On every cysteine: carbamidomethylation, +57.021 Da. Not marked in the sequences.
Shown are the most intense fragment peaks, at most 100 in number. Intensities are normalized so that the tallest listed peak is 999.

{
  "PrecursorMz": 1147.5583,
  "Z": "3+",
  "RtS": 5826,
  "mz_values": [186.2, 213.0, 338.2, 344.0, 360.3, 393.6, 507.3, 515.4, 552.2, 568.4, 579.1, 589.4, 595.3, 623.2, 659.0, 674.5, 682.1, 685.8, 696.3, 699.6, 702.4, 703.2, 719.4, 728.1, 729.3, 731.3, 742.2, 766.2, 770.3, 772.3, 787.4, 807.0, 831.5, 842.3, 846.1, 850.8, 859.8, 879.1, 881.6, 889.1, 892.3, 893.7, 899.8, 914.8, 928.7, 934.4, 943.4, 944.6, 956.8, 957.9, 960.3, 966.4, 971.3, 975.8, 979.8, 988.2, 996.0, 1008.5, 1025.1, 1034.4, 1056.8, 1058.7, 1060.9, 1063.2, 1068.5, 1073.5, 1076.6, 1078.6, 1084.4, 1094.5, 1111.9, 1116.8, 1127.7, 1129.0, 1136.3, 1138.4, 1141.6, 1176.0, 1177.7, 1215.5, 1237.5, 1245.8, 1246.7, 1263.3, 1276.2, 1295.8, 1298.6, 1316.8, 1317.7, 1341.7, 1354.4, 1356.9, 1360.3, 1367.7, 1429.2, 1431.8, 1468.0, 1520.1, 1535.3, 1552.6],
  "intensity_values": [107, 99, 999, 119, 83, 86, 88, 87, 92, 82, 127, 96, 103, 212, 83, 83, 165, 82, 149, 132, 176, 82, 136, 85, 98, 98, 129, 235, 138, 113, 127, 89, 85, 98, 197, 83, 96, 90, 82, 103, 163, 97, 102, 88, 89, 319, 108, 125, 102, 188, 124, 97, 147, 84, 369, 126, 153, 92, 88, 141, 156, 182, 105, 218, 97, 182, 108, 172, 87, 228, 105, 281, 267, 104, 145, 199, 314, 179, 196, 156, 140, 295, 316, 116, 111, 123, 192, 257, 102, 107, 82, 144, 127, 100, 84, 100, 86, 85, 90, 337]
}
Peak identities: -
Candidate sequences: unknown
Measured neutral mass: 3439.653 Da

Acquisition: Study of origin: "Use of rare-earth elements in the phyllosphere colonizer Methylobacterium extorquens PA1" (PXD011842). Source organism: Methylorubrum extorquens PA1. Conditions of this sample: strain: PA1; material: bacterial cells. The peptides come from proteins digested with trypsin. Recorded with HCD fragmentation (instrument: Orbitrap Fusion). Fragment tolerance: 0.5 m/z.